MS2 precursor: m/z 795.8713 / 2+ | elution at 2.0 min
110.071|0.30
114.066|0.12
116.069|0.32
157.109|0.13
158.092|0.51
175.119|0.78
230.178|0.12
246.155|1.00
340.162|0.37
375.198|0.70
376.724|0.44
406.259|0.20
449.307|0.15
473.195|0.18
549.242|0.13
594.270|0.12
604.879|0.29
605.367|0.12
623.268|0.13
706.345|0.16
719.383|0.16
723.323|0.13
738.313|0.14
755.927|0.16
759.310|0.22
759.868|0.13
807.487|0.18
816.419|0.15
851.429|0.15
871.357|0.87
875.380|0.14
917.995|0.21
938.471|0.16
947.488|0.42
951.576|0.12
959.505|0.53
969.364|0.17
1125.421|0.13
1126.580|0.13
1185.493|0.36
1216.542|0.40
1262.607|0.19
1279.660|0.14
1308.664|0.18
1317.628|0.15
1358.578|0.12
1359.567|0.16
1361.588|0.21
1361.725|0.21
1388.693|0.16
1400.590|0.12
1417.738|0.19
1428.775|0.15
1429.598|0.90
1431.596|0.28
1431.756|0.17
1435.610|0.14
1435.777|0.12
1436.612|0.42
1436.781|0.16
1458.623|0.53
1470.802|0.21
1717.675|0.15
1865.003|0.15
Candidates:
1. (+304.21)-TAQDMSYDEAR (confidence 0.99)
Modifications: a TMTpro tag on the N-terminus; Bond coverage: 8 of 10; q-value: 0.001; Protein: Spectrin beta chain, non-erythrocytic 1 (SPTBN1, Q01082)
Peak assignments: 175.119 -> y_1, 246.155 -> y_2, 375.198 -> y_3, 871.357 -> y_7, 1185.493 -> y_10, 406.259 -> b_1, 605.367 -> b_3, 851.429 -> b_5, 938.471 -> b_6, 1216.542 -> b_8, 157.109 -> y_1-18, 158.092 -> y_1-17, 473.195 -> y_4-17, 969.364 -> y_8-17, 449.307 -> a_2

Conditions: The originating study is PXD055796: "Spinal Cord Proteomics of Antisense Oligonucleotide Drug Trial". Source organism: Homo sapiens. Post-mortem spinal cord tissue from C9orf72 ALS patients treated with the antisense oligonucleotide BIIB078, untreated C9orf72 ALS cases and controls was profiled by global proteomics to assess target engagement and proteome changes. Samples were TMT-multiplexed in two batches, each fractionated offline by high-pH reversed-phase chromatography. Experimental condition: run type: fraction series; material: spinal cord tissue; extract: high-pH reversed-phase peptide fraction; fraction: 23. Digested with trypsin. Which instrument and fragmentation? Orbitrap Astral and HCD.